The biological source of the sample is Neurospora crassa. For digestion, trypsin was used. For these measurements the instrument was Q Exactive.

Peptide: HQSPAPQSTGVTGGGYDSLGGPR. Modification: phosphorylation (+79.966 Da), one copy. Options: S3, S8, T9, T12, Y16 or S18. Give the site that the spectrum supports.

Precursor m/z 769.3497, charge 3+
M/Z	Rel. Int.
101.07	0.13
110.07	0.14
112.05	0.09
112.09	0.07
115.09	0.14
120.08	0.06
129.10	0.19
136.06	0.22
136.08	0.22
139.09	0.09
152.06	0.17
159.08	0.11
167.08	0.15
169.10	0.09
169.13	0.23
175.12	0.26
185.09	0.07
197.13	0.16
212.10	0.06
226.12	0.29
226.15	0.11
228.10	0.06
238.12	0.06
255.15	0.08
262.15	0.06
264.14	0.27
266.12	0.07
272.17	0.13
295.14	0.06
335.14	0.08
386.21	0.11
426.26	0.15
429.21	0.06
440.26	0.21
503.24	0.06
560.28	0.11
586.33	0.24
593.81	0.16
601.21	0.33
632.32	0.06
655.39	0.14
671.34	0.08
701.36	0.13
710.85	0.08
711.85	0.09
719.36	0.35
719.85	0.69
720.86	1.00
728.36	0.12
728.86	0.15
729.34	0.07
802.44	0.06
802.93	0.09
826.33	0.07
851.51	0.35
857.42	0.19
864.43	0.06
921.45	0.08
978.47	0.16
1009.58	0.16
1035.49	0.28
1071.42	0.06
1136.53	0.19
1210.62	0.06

Assigned site S3: HQS(ph)PAPQSTGVTGGGYDSLGGPR. b(5) at 601.21 and b(7) at 826.33: consistent with S3, not with S8. b(5) at 601.21 and b(7) at 826.33: consistent with S3, not with T9. What is seen for b(5) at 601.21, b(7) at 826.33 and y(12) at 1136.53 fits S3 and does not fit T12.

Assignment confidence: 90%
Ion assignments: y(1) = 175.12, y(2) = 272.17, y(4) = 386.21, y(6) = 586.33, y(7) = 701.36, y(8) = 864.43, y(9) = 921.45, y(10) = 978.47, y(11) = 1035.49, y(12) = 1136.53, b(2) = 266.12, b(5) = 601.21, b(7) = 826.33, b(10) = 1071.42, y(2)-NH3 = 255.15, b(3)-H3PO4 = 335.14, b(5)-H3PO4 = 503.24, internal-GGP = 212.10, immonium Q = 101.07, immonium H = 110.07, immonium R-NH3 = 112.09, immonium Y = 136.08